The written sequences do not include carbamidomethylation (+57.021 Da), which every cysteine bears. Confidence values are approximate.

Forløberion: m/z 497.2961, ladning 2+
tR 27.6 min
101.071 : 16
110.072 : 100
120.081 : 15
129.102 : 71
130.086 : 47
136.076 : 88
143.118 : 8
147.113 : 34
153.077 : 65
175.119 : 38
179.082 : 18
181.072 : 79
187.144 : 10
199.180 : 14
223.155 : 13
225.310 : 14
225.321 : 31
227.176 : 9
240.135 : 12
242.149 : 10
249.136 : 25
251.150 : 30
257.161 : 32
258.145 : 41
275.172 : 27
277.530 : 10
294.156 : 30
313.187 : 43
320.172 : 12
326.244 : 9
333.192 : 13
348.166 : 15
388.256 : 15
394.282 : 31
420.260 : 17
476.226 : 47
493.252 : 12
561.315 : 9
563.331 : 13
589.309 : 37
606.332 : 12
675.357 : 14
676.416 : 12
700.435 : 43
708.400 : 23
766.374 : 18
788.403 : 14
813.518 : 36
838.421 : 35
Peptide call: [Carbamyl]-HLAQLLQK [highly likely, 85%]; or something else [less likely, 15%]
Modifications: carbamylation on the N-terminus
Formula: C44H76N14O12
Calculated mass: 992.5767 Da
Intensity explained: 60%
Cleavages seen: 6 of 7
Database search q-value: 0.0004
From protein: GH3 domain-containing protein (Ghdc, Q99J23)
Residues the ladder does not order: A3-Q4
What each peak is: 101.071 imm. Q | 110.072 imm. H | 129.102 y1-H2O | 130.086 y1-NH3 | 147.113 y1 | 153.077 a1 | 181.072 b1 | 199.180 int(LL-CO) | 227.176 int(LL) | 242.149 int(QL) | 257.161 y2-H2O | 258.145 y2-NH3 | 275.172 y2 | 294.156 b2 | 313.187 int(LAQ) | 388.256 y3 | 476.226 b4-NH3 | 493.252 b4 | 589.309 b5-NH3 | 606.332 b5 | 700.435 y6 | 813.518 y7

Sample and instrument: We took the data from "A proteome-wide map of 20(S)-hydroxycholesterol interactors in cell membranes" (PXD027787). The material is from Mus musculus. Experimental condition: strain: NIH3T3; material: cell lysate; extract: biotinylated 20(S)-hydroxycholesterol probe pulldown. The enzyme used for digestion was trypsin. Ion dissociation was performed by HCD.